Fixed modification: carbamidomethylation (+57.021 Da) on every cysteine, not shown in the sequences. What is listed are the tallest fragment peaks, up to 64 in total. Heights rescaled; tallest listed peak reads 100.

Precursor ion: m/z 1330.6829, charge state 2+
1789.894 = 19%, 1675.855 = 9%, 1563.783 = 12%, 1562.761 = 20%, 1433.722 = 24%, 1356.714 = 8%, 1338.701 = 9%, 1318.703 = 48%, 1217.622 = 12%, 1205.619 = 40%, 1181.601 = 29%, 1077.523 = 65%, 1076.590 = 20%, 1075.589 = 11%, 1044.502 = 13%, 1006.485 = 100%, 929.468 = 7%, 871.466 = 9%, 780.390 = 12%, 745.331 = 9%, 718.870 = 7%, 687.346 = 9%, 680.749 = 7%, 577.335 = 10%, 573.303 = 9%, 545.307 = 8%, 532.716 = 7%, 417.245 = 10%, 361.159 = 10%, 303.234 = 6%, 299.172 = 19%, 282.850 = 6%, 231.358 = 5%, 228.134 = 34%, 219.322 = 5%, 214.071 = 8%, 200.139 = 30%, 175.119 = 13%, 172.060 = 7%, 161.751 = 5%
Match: NIAPTFGGINLEDIKAPESFEIER
Chance of being right: 0.99
Competing matches: -
Modified residues: none
Calculated monoisotopic mass: 2659.3493 Da
Matched intensity: 71%
Bond coverage: 13 of 23
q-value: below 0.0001
Observed mass: 2659.351 Da
Annotated peaks: y1 = 175.12, a2 = 200.14, b2 = 228.13, b3 = 299.17, y3 = 417.25, PTFGGI internal = 573.30, y6 = 780.39, b9 = 871.47, y8 = 1006.49, y9 = 1077.52, y21 2+ = 1181.60, y10 = 1205.62, y11 = 1318.70, y12 = 1433.72, y13 = 1562.76, y14 = 1675.86, y15 = 1789.89

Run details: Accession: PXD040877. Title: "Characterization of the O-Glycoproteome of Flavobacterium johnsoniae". Source species: Flavobacterium johnsoniae UW101. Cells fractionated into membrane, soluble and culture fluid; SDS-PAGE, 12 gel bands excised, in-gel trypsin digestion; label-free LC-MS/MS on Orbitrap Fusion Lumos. Sample details: strain: UW101; extract: SDS-PAGE gel bands, trypsin digest. Protease for the digest: trypsin. The data come from Orbitrap Fusion Lumos.